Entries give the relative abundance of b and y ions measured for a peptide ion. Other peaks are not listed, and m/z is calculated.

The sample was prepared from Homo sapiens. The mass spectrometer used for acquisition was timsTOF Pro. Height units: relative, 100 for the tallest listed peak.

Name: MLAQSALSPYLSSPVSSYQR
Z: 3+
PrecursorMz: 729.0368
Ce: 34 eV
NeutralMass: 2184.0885
productMz: [418.717, 444.228, 462.233, 531.260, 553.273, 602.297, 640.305, 715.381, 739.373, 802.413, 836.426, 899.466, 923.458, 1010.490, 1062.529]
int: [100, 53, 62, 51, 61, 49, 29, 6, 46, 34, 37, 6, 43, 14, 30]
assignment: ["y7 2+", "b4", "y8 2+", "b5", "y4", "b6", "y5", "b7", "y6", "b8", "y7", "b9", "y8", "y9", "b10"]

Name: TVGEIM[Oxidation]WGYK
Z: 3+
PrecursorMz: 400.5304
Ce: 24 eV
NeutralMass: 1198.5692
productMz: [258.145, 387.187, 500.271, 700.312, 813.396, 942.439]
int: [51, 68, 43, 52, 100, 20]
assignment: ["b3", "b4", "b5", "y5", "y6", "y7"]

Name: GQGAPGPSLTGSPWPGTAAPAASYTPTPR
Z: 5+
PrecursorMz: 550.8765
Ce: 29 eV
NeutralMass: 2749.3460
productMz: [411.199, 411.211, 446.730, 482.248, 566.293, 652.336, 734.383, 765.389, 821.415, 822.412, 892.452, 923.458, 963.489]
int: [100, 83, 58, 58, 45, 39, 30, 86, 59, 13, 37, 52, 23]
assignment: ["b5", "y7 2+", "y8 2+", "y9 2+", "y11 2+", "y13 2+", "y6", "b9", "y7", "y16 2+", "y8", "b11", "y9"]

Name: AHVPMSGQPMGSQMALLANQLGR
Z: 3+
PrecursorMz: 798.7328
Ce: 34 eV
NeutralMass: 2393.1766
productMz: [345.224, 386.227, 442.769, 473.283, 536.265, 547.250, 587.326, 607.837, 654.795, 658.363, 680.318, 720.315, 755.834, 771.447, 793.911, 808.377, 812.376, 884.531, 886.451, 904.436, 955.568, 1036.470, 1044.013, 1082.029, 1086.609, 1180.524]
int: [51, 88, 21, 46, 41, 79, 64, 74, 100, 83, 48, 78, 54, 80, 31, 91, 83, 53, 27, 43, 25, 37, 7, 45, 72, 36]
assignment: ["y3", "y7 2+", "y8 2+", "y4", "b5", "b11 2+", "y5", "y11 2+", "b13 2+", "y6", "b7", "b14 2+", "b15 2+", "y7", "y15 2+", "b8", "b16 2+", "y8", "y17 2+", "b18 2+", "y9", "b10", "y20 2+", "b21 2+", "y10", "b12"]

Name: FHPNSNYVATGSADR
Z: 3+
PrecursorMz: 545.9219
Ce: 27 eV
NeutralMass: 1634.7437
productMz: [339.164, 349.156, 382.187, 448.215, 496.230, 505.237, 583.262, 606.284, 677.321, 697.305, 776.390, 860.369, 959.437, 1030.474]
int: [25, 96, 31, 23, 37, 91, 31, 41, 100, 25, 18, 24, 28, 42]
assignment: ["y7 2+", "b6 2+", "b3", "y4", "b4", "y5", "b5", "y6", "y7", "b6", "y8", "b7", "b8", "b9"]

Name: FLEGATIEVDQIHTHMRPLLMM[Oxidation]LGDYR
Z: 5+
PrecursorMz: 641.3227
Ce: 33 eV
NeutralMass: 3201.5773
productMz: [261.160, 338.182, 447.224, 510.231, 518.261, 875.433, 901.391, 911.943]
int: [64, 98, 81, 100, 55, 69, 7, 54]
assignment: ["b2", "y2", "b4", "y4", "b5", "y14 2+", "y7", "b16 2+"]

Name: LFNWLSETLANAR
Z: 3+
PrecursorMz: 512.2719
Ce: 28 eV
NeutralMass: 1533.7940
productMz: [246.156, 261.160, 360.199, 375.203, 431.225, 431.236, 544.320, 561.282, 645.368, 674.366, 761.398, 774.410, 861.442, 890.441, 974.527, 991.488]
int: [92, 62, 41, 48, 100, 92, 83, 56, 60, 66, 19, 45, 85, 72, 73, 89]
assignment: ["y2", "b2", "y3", "b3", "y8 2+", "y4", "y5", "b4", "y6", "b5", "b6", "y7", "y8", "b7", "y9", "b8"]

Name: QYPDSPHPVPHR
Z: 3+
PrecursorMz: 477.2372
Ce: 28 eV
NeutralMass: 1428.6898
productMz: [292.129, 303.180, 312.178, 371.709, 409.231, 420.235, 463.751, 508.299, 521.265, 569.791, 605.352, 651.323, 742.411, 839.464]
int: [66, 22, 56, 60, 81, 39, 46, 28, 49, 86, 100, 21, 42, 7]
assignment: ["b2", "y5 2+", "y2", "y6 2+", "y3", "y7 2+", "y8 2+", "y4", "y9 2+", "y10 2+", "y5", "y11 2+", "y6", "y7"]

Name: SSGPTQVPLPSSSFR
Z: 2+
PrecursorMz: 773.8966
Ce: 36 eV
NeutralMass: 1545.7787
productMz: [496.251, 558.252, 657.320, 680.336, 793.420, 867.457, 890.473, 989.541, 1117.600]
int: [49, 80, 54, 55, 48, 7, 100, 34, 61]
assignment: ["y4", "b6", "b7", "y6", "y7", "b9", "y8", "y9", "y10"]